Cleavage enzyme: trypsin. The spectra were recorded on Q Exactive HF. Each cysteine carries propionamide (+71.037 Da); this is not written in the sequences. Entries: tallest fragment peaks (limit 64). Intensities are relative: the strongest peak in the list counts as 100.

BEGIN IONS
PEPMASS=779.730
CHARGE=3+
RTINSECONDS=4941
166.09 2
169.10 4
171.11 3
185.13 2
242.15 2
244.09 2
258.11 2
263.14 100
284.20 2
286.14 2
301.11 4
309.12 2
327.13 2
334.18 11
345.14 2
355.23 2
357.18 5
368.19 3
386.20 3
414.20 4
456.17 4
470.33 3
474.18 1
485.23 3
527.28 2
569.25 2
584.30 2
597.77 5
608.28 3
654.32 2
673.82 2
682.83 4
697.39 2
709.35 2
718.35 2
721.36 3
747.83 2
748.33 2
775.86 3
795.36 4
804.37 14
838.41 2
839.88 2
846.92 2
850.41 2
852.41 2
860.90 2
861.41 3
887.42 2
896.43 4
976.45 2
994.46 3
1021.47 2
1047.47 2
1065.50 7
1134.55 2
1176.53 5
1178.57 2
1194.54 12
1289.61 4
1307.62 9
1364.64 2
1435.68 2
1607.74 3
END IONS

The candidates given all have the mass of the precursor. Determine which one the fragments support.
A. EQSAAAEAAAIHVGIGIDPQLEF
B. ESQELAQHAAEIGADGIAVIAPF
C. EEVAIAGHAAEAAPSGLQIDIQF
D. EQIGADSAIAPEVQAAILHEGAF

ESQELAQHAAEIGADGIAVIAPF, choice B. Matched b and y ion counts: 3 for A, 20 for B, 1 for C and 2 for D.

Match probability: 99%
Ion assignments: [(166.09, "y1"), (169.10, "int AP"), (171.11, "int IG"), (185.13, "int LA"), (242.15, "int IGA"), (244.09, "int GAD"), (258.11, "int QE"), (263.14, "y2"), (284.20, "int IAV"), (286.14, "int DGI"), (301.11, "int GADG"), (327.13, "b3-H2O"), (334.18, "y3"), (345.14, "b3"), (355.23, "int AVIA"), (357.18, "int IGAD"), (456.17, "b4-H2O"), (474.18, "b4"), (597.77, "b11++"), (654.32, "b12++"), (673.82, "b13-H2O++"), (682.83, "b13++"), (718.35, "b14++"), (775.86, "b15++"), (795.36, "b16-H2O++"), (804.37, "b16++"), (860.90, "b17++"), (861.41, "b17++ M+1"), (887.42, "b18-H2O++"), (896.43, "b18++"), (976.45, "b9-H2O"), (994.46, "b9"), (1065.50, "b10"), (1176.53, "b11-H2O"), (1194.54, "b11"), (1289.61, "b12-H2O"), (1307.62, "b12"), (1364.64, "b13"), (1435.68, "b14"), (1607.74, "b16")]